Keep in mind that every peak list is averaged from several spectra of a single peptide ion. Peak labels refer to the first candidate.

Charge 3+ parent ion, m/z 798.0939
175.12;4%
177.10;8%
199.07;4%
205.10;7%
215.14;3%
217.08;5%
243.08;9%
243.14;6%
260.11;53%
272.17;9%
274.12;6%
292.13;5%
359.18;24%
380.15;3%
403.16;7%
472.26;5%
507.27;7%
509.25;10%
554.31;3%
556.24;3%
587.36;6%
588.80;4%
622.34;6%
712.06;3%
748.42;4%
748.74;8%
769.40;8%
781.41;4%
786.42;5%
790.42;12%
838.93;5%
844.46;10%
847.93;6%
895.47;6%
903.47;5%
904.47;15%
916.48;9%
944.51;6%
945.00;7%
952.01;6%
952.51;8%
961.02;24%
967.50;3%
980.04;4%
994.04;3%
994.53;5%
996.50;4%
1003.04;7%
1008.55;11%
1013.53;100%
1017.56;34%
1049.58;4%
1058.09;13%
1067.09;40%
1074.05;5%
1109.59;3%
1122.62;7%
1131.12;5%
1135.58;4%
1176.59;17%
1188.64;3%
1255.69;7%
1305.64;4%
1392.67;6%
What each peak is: {"y5+": 587.36, "y15++": 790.42, "y16++ +D": 847.93, "y17++ +L": 904.47, "y18++ +L": 961.02, "y19++ +I": 1017.56, "y20++ +V": 1067.09, "y21++ +Q": 1131.12, "b2+ +MQ": 260.11, "b3+ +V": 359.18, "b4+ +I": 472.26, "b17++": 903.47, "b18++ +Q": 967.50, "b20++ +VN": 1074.05, "y15-H2O++": 781.41, "y16-H2O++": 838.93, "y17-H2O++": 895.47, "y18-H2O++": 952.01, "y18-NH3++": 952.51, "y20-H2O++": 1058.09, "y21-NH3++": 1122.62, "b2-NH3+": 243.08}
Proposed peptide: MQVILLDKVANLGSLGDQVNVK with a potassium ion in place of a proton (+37.956 Da) (unlocalised) (90%)
Species: Escherichia coli

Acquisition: Species of origin: Escherichia coli. Dissociation method: HCD.